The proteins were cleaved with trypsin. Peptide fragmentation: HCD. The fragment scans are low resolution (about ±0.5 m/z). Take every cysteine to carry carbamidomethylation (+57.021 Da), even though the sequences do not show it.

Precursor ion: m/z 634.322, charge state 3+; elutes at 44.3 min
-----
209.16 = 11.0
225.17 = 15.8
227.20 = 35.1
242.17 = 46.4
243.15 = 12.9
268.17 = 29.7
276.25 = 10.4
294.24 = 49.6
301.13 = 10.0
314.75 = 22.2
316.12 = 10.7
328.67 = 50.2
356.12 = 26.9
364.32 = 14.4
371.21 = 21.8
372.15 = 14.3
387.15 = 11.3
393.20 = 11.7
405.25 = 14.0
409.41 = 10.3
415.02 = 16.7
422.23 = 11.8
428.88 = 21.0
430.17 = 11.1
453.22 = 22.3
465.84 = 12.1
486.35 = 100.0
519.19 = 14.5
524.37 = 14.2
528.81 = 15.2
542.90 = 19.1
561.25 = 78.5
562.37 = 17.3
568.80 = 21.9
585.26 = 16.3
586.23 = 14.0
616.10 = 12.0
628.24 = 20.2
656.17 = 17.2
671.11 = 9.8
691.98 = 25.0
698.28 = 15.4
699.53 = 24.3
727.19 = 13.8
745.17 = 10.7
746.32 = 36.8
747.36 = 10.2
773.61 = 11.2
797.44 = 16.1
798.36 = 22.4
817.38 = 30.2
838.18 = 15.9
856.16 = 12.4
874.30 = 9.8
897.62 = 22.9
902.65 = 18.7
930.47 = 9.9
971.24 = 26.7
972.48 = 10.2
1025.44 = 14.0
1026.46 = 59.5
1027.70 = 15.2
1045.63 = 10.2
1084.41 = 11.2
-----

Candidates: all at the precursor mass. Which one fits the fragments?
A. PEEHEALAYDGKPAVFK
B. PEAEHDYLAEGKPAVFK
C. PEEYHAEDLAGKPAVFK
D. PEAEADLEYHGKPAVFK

The peptide is PEEYHAEDLAGKPAVFK (C).

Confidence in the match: secure
Assignments: 227.20 [b2] | 294.24 [y2] | 328.67 [b5²⁺] | 356.12 [b3] | 364.32 [b6²⁺] | 393.20 [y3] | 409.41 [y8²⁺] | 428.88 [b7²⁺] | 465.84 [y9²⁺] | 486.35 [b8²⁺] | 519.19 [b4] | 542.90 [b9²⁺] | 561.25 [y5] | 562.37 [y5 iso1] | 656.17 [b5] | 691.98 [y13²⁺] | 727.19 [b6] | 746.32 [y7] | 747.36 [y7 iso1] | 773.61 [y14²⁺] | 817.38 [y8] | 838.18 [y15²⁺ or b7-H2O] | 856.16 [b7] | 902.65 [y16²⁺] | 930.47 [y9] | 971.24 [b8] | 1045.63 [y10] | 1084.41 [b9]